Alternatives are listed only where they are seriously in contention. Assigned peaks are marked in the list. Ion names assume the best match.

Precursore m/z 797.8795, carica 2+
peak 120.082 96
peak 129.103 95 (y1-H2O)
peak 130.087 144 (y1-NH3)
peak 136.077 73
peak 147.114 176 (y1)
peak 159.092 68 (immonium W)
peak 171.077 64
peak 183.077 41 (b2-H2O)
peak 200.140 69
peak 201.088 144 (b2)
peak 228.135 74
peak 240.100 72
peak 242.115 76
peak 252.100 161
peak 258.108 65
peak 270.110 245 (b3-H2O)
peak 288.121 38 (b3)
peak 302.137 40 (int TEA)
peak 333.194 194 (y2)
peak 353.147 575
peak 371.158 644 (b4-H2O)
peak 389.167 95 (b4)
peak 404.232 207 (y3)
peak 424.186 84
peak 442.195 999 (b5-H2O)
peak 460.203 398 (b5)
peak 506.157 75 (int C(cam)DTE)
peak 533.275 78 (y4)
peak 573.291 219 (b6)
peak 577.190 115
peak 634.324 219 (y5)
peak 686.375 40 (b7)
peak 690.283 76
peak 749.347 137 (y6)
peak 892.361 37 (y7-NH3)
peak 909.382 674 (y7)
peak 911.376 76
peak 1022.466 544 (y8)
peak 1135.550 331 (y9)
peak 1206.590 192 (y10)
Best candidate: (ac)-ASSTALIC(cam)DTEAWK (very strong, 99%)
PTMs: acetylation on the N-terminus and carbamidomethylation on C8 | Formula: C68H107N17O25S | Theoretical neutral mass: 1593.7345 Da | Error: +6.2 ppm | Intensity explained: 78% | Cleavages seen: 12 of 13 | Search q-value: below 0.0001 | Protein: Glucose-6-phosphate isomerase, cytosolic (PGIC, P34795) | Residues: 2-15 | Neutral mass: 1593.744 Da

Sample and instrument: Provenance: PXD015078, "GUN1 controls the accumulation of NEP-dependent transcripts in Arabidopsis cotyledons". Sample organism: Arabidopsis thaliana. Experimental condition: strain: Col-0; genotype: wild type; material: seedlings (cotyledons); treatment: lincomycin; time: 6 days after sowing; extract: soluble protein fraction. Digestion enzyme: trypsin. MS used: Q Exactive.